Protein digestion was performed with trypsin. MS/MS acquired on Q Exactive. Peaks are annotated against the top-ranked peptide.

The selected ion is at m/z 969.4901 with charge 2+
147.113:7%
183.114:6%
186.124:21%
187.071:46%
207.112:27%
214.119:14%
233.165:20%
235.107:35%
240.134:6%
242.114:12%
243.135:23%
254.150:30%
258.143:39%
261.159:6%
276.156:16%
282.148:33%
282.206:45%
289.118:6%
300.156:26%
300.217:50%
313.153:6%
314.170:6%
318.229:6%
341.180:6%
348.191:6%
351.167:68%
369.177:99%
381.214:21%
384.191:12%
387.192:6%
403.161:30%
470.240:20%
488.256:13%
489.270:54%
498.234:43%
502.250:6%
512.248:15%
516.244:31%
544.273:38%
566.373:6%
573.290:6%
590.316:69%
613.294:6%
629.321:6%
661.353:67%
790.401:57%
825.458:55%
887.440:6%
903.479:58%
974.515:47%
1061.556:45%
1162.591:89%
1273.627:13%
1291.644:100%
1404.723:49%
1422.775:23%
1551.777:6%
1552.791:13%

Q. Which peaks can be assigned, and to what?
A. y1 (147.11) | y2 (276.16) | y4 (489.27) | y5 (590.32) | y6 (661.35) | y7 (790.40) | y8 (903.48) | y9 (974.52) | y10 (1061.56) | y11 (1162.59) | y12 (1291.64) | y13 (1404.72) | y14 (1551.78) | b2 (187.07) | b3 (300.16) | b4 (387.19) | y2-H2O (258.14) | y5-NH3 (573.29) | y12-H2O (1273.63) | b3-H2O (282.15) | b4-H2O (369.18) | b5-H2O (516.24) | b6-H2O (629.32) | internal NV-CO (186.12) | internal SF-CO (207.11) | internal NV (214.12) | internal FL-CO (233.17) | internal SF (235.11) | internal LE (243.14) | internal FL (261.16) | internal ALE (314.17) | internal LSF (348.19)

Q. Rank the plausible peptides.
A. EGLSFLETSALEATNVEK, 0.99

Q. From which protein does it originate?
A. Ras-related protein RABA2c (RABA2C, Q96283), residues 147 to 164 (shared; other genes: 1).

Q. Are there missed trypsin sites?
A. Zero.